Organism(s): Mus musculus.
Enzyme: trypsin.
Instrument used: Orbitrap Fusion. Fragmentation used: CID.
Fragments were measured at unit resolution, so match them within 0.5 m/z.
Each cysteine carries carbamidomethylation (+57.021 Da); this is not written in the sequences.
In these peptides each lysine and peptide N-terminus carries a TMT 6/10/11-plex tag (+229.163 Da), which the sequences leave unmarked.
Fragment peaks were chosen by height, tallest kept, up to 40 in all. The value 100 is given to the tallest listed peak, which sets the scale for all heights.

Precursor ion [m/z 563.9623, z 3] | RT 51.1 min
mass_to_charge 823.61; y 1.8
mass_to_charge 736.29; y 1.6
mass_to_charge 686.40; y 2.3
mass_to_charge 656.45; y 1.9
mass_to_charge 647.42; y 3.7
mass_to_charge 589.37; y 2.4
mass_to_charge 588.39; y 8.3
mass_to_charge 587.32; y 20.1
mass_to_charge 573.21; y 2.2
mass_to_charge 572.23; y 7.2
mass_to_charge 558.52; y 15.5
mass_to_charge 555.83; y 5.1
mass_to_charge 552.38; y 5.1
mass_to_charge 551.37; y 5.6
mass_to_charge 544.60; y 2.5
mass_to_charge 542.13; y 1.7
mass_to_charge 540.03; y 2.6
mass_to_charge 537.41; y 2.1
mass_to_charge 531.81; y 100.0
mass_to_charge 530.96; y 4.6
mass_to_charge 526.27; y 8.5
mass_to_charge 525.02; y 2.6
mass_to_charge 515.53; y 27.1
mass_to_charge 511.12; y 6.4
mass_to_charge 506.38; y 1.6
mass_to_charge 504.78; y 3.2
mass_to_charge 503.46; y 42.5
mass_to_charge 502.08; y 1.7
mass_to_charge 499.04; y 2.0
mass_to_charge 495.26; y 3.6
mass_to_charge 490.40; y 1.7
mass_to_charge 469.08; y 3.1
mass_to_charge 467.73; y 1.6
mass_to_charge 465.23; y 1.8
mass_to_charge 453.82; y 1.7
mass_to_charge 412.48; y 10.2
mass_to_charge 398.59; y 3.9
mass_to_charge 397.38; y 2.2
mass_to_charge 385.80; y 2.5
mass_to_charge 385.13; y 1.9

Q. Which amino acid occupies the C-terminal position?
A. Lysine, i.e. K.

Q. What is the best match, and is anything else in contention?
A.
#1 VQDNHLS[Phospho]PNK (confidence 99%)

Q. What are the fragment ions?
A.
ion	m/z
b5²⁺	412.48
b3	572.23
b3 13C	573.21
y3	587.32
y3 13C	588.39
b4	686.40

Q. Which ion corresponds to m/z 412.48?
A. The ion b5²⁺ gives the peak at m/z 412.48; it corresponds to the first 5 residues (VQDNH), charge 2+.

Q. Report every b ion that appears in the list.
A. b3, b4 and b5.

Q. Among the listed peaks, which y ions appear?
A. y3.

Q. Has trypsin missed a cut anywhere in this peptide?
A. It has none.